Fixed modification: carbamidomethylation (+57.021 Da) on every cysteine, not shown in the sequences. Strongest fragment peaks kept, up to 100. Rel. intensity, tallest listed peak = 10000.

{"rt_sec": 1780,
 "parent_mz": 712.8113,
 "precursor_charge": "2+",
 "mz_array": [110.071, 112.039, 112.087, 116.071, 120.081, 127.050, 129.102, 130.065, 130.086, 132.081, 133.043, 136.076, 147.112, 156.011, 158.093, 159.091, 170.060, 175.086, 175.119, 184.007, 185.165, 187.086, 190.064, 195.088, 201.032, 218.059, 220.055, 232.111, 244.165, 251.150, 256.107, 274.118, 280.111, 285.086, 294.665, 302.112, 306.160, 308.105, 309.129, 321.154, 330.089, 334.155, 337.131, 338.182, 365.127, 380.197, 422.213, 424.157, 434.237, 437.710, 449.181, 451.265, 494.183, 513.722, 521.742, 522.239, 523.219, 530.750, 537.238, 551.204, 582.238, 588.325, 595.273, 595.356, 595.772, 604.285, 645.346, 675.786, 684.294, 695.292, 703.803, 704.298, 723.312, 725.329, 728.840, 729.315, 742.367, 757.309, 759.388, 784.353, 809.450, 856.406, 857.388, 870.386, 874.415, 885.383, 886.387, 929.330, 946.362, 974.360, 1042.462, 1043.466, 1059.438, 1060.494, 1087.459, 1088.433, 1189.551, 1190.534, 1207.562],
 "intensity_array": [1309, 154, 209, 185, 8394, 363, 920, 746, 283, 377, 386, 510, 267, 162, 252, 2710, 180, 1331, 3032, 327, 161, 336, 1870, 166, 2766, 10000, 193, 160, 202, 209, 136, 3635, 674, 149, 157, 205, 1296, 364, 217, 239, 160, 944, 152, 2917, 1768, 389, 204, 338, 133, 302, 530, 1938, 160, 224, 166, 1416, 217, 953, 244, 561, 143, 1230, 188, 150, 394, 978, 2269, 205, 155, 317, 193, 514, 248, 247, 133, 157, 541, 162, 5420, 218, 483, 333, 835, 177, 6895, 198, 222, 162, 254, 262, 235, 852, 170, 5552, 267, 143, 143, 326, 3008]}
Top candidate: GCFWDNGHLYR (confidence 99%)
Elemental formula: C64H85N19O17S
Monoisotopic mass: 1423.6092 Da
Precursor mass error: -0.8 ppm
Source protein: Phosphoinositide-3-kinase-interacting protein 1 (PIK3IP1, Q96FE7)
Residues: 24-34
Observed mass: 1423.608 Da
Labelled peaks:
| m/z | ion |
|---|---|
| 175.12 | y1 |
| 338.18 | y2 |
| 451.27 | y3 |
| 588.33 | y4 |
| 645.35 | y5 |
| 759.39 | y6 |
| 380.20 | y6++ |
| 874.42 | y7 |
| 437.71 | y7++ |
| 1060.49 | y8 |
| 530.75 | y8++ |
| 1207.56 | y9 |
| 604.29 | y9++ |
| 684.29 | y10++ |
| 218.06 | b2 |
| 365.13 | b3 |
| 551.20 | b4 |
| 974.36 | b8 |
| 158.09 | y1-NH3 |
| 321.15 | y2-NH3 |
| 434.24 | y3-NH3 |
| 742.37 | y6-NH3 |
| 856.41 | y7-H2O |
| 857.39 | y7-NH3 |
| 1043.47 | y8-NH3 |
| 521.74 | y8-H2O++ |
| 522.24 | y8-NH3++ |
| 1189.55 | y9-H2O |
| 1190.53 | y9-NH3 |
| 595.27 | y9-H2O++ |
| 595.77 | y9-NH3++ |
| 675.79 | y10-NH3++ |
| 190.06 | a2 |
| 337.13 | a3 |
| 946.36 | a8 |
| 703.80 | precursor-H2O++ |
| 704.30 | precursor-NH3++ |
| 195.09 | GH internal |
| 251.15 | HL internal |
| 274.12 | WD-CO internal |
| 280.11 | CF-CO internal |
| 302.11 | WD internal |
| 306.16 | FW-CO internal |
| 308.11 | CF internal |
| 309.13 | NGH internal |
| 334.16 | FW internal |
| 422.21 | NGHL internal |
| 424.16 | DNGH internal |
| 449.18 | FWD internal |
| 494.18 | CFW internal |
| 110.07 | immonium H |
| 112.09 | immonium R-NH3 |
| 120.08 | immonium F |
| 133.04 | immonium C(cam) |
| 136.08 | immonium Y |
| 159.09 | immonium W |

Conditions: The analysed material came from Homo sapiens. Sample details: material: urine; clinical group: healthy; extract: protein fraction (ultrafiltration retentate, digested); fraction: fraction 7-9; method: LC-MS/MS, Q Exactive. The technique used to fragment the peptides was HCD.